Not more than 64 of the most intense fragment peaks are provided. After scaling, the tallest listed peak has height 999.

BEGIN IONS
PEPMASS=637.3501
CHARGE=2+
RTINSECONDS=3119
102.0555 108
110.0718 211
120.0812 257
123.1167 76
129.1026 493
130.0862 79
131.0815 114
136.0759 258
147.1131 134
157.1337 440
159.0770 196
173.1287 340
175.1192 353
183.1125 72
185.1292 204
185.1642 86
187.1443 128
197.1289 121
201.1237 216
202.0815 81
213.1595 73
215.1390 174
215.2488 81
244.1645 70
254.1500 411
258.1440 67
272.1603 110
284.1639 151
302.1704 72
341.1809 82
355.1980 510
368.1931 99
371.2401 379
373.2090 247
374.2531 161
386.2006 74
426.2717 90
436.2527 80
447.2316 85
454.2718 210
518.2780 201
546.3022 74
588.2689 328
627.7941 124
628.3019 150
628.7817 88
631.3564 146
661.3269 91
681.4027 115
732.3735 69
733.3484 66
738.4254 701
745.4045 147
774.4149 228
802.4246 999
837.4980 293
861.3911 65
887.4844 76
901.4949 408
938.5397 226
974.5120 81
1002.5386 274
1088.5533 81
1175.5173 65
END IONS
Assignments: 175.1192 -> y1 | 371.2401 -> y3 | 518.2780 -> y4 | 631.3564 -> y5 | 745.4045 -> y6 | 802.4246 -> y7 | 901.4949 -> y8 | 1002.5386 -> y9 | 159.0770 -> b2 | 272.1603 -> b3 | 373.2090 -> b4 | 681.4027 -> y6-CH4SO | 738.4254 -> y7-CH4SO | 837.4980 -> y8-CH4SO | 938.5397 -> y9-CH4SO | 254.1500 -> b3-H2O | 355.1980 -> b4-H2O | 454.2718 -> b5-H2O | 131.0815 -> a2 | 244.1645 -> a3 | 173.1287 -> internal-SL-CO | 183.1125 -> internal-SL-H2O | 187.1443 -> internal-LT-CO | 197.1289 -> internal-PV | 201.1237 -> internal-SL | 215.1390 -> internal-LT | 258.1440 -> internal-TVG | 302.1704 -> internal-SLT
First choice: ASLTVGNIM(ox)PVR [confident]
Chemical formula: C54H96N16O17S | Calculated monoisotopic mass: 1272.6860 Da | Share of listed intensity explained: 59% | Backbone bonds with an ion: 9 of 11 | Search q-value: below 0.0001 | Organism: Ectocarpus siliculosus | Stretches of unproven order: A1-S2, P10-V11

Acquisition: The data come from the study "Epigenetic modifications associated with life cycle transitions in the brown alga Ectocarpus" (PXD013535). Taxon: Ectocarpus siliculosus. Sample conditions: strain: Ec32; material: histones from isolated nuclei; extract: acid-extracted histones, SDS-PAGE gel band, protease digest. Digestion enzyme: trypsin. The peptide ions were fragmented by HCD; the mass spectrometer was Q Exactive HF-X.